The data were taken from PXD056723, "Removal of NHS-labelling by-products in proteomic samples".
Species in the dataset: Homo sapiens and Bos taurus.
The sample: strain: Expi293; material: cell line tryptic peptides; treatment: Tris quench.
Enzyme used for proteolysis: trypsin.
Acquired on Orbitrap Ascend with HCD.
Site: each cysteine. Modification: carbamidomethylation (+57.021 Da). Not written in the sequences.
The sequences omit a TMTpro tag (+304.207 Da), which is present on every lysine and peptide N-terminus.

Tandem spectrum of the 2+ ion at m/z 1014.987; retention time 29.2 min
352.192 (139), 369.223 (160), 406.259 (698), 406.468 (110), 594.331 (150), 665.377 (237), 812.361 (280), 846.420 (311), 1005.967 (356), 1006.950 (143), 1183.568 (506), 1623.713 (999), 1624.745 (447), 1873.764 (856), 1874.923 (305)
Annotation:
y3: 369.223
y5: 594.331
y6: 665.377
y12: 1183.568
y17: 1623.713
y17++: 812.361
b1: 406.259
b6: 846.420
y3-NH3: 352.192
prec-H2O++: 1005.967
Best match: TPGNGDGGSTSEAPQPPR (probable, 90%)
PTMs: only the fixed ones | Formula: C77[13C]7H134N24[15N]2O32 | Theoretical neutral mass: 2027.9833 Da | Backbone bonds with an ion: 5 of 17 | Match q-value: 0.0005 | Neutral mass: 2027.959 Da | Residues the ladder does not order: P2-D6, G7-E12, P14-Q15, P16-R18